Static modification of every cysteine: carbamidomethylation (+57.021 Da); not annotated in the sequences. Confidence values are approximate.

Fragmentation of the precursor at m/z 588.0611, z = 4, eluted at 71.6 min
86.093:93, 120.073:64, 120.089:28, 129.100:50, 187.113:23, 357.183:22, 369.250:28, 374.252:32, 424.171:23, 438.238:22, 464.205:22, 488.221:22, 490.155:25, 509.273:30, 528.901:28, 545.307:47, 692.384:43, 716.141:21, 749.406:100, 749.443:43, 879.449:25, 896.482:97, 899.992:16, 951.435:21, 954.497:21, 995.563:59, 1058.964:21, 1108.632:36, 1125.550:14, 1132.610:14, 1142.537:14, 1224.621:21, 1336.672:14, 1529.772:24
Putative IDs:
1. GVAANLEEDSVGVIVFGFGNNIK | 90%
Modifications: none; Calculated monoisotopic mass: 2348.2012 Da; Precursor error: +6.0 ppm; Explained intensity: 56%; Source protein: ATP synthase subunit alpha (atpA, P55987); Species: Helicobacter pylori; Neutral mass: 2348.215 Da; Residues whose order the peaks leave open: G1-G12, G19-N20, N21-K23
Marked peaks: 129.100 is a2; 187.113 is int SV; 357.183 is int NLE; 369.250 is int VGVI; 374.252 is y3; 509.273 is b6-17; 545.307 is y5; 692.384 is y6; 749.406 is y7; 879.449 is y8-17; 896.482 is y8; 995.563 is y9; 1108.632 is y10; 1125.550 is b12-17; 1142.537 is b12; 1224.621 is b13-17; 1336.672 is b14-18

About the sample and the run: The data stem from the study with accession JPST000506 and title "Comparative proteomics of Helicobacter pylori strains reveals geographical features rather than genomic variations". Cleavage enzyme: trypsin.